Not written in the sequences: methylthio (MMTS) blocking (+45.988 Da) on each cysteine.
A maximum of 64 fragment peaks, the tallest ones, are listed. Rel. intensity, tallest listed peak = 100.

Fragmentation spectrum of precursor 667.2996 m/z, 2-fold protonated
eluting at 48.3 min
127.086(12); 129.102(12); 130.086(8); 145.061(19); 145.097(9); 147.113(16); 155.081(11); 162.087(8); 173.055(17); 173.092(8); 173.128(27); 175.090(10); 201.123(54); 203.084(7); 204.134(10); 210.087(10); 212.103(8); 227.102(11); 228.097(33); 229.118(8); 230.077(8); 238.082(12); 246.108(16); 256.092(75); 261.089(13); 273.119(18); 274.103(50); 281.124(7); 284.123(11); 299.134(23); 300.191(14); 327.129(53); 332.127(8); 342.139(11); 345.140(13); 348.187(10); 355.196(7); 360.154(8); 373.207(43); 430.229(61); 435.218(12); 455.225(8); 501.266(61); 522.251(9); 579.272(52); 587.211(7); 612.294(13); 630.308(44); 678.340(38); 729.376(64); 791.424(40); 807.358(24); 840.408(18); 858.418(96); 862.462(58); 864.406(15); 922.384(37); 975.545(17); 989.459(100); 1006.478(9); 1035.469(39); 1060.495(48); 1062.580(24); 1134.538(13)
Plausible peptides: {"DGTAMEVEAGPEK": "99%"}
Calculated monoisotopic mass: 1332.5867 Da
Precursor error: -1.6 ppm
Intensity explained: 62%
Bond coverage: 10 of 12
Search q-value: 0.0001
Protein match: 26S proteasome non-ATPase regulatory subunit 1 homolog (AXG93_2458s1040, A0A176VH78)
Precursor neutral mass: 1332.585 Da
Matched peaks: 989.459 is y9, 858.418 is y8, 256.092 is b3-H2O, 729.376 is y7, 430.229 is y4, 501.266 is y5, 201.123 is internal EV-CO, 327.129 is b4-H2O, 274.103 is b3, 1060.495 is y10, 630.308 is y6, 373.207 is y3, 145.061 is a2, 840.408 is y8-H2O, 173.055 is b2, 246.108 is a3, 147.113 is y1, 345.140 is b4, 612.294 is y6-H2O, 261.089 is internal ME, 129.102 is y1-H2O, 127.086 is internal GP-CO, 155.081 is internal GP, 227.102 is internal PE, 284.123 is internal GPE, 175.090 is internal AM-CO, 145.097 is internal TA-CO, 229.118 is internal EV, 130.086 is y1-NH3, 173.092 is internal TA, 332.127 is internal AME, 587.211 is b6-H2O, 203.084 is internal AM, 355.196 is y3-H2O
Probably co-isolated: SGQSLALVGSSGSGK [z=2] - 204.134 is y2, 273.119 is b3, 348.187 is y4, 435.218 is y5, 522.251 is y6, 579.272 is y7, 678.340 is y8, 791.424 is y9, 862.462 is y10, 975.545 is y11, 1062.580 is y12

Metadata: The sample was taken from Marchantia polymorpha. The digestion used trypsin. Data were collected with HCD fragmentation on Orbitrap Exploris 480.